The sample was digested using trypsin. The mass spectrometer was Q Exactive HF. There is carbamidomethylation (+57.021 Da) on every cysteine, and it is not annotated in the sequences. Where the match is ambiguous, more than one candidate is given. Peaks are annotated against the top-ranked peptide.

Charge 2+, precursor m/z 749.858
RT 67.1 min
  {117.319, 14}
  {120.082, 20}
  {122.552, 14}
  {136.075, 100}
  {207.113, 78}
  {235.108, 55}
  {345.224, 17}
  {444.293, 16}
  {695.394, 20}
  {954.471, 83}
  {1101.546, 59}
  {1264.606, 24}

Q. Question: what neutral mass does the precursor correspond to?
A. Evaluating 2 × (m/z − 1.00728) gives 1497.701 Da.

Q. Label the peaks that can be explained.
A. y3 +GLR = 345.224, y4 +V = 444.293, y6 +NH = 695.394, y9 +GSD = 954.471, y10 +F = 1101.546, y11 +Y = 1264.606, b2 +SF = 235.108, a2 = 207.113, Imm-F = 120.082, Imm-Y = 136.075

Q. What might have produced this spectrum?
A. SFYFGSDNHVGLR, high, 99%

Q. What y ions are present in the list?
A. y3, y4, y6, y9, y10 and y11.

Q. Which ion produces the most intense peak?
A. Ion: Imm-Y. m/z: 136.075. Corresponds to the immonium ion of tyrosine.

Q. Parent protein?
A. Type I DNA topoisomerase (topA, A0ACD4B3D9, Microbacterium maritypicum), residues 580 to 592 (other genes whose proteins hold it: 1).